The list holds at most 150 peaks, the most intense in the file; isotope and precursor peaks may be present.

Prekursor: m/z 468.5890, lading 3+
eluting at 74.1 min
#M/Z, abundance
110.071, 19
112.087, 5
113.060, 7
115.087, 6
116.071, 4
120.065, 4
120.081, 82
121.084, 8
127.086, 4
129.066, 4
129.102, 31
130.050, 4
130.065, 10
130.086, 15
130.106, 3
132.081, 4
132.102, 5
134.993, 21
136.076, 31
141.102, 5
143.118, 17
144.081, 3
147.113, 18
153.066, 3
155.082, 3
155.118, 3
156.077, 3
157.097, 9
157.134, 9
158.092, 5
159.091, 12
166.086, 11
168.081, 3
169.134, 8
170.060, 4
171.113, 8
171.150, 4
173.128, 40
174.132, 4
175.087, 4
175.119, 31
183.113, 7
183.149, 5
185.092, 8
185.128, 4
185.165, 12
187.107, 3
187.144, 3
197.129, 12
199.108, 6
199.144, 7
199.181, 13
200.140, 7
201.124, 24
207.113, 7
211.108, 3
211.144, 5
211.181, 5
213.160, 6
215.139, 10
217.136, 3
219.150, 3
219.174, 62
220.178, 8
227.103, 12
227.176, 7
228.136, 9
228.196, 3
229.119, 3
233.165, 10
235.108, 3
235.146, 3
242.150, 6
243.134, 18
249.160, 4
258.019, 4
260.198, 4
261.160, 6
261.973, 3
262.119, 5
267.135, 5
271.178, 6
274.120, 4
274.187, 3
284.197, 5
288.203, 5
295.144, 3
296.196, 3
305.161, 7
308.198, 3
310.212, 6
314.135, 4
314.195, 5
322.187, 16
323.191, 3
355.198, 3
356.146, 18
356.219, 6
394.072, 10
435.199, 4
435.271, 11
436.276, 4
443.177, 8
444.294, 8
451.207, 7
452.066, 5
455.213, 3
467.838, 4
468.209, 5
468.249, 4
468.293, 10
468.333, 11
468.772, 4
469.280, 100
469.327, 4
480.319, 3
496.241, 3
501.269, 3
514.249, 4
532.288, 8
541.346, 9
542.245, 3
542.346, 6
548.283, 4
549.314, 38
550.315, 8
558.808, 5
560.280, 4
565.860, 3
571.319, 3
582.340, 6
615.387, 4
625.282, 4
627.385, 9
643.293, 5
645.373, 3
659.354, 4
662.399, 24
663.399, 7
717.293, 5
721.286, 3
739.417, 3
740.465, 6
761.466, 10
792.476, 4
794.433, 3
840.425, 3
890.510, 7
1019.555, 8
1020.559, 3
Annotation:
ion	m/z
y1 +R	175.119
y2 +F	322.187
y3 +I	435.271
y4 +N	549.314
y5 +L	662.399
y6 +V	761.466
y7 +E	890.510
y8 +E	1019.555
y9^2+ +P	558.808
b2 +SL	201.124
b5 +SPE	514.249
b6 +E	643.293
y1-17	158.092
y2-17	305.161
y4-17	532.288
y5-17	645.373
b2-18	183.113
b5-18	496.241
b6-18	625.282
a2	173.128
internal SPE	314.135
internal PEE	356.146
internal SPEE	443.177
internal PEEV	455.213
imm. R-17	112.087
imm. F	120.081
imm. F iso1	121.084
a2 iso1	174.132
y2 iso1	323.191
y3 iso1	436.276
y4 iso1	550.315
y5 iso1	663.399
y8 iso1	1020.559
Candidate: SLSPEEVLNIFR (99%)
Modifications: none; Monoisotopic mass: 1402.7456 Da; Precursor mass error: -0.3 ppm; Explained intensity: 31%; Observed mass: 1402.745 Da; Residues whose order the peaks leave open: S1-L2

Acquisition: Enzymatic digestion was performed using trypsin. Spectra were acquired by HCD fragmentation; the instrument was Orbitrap Exploris 480.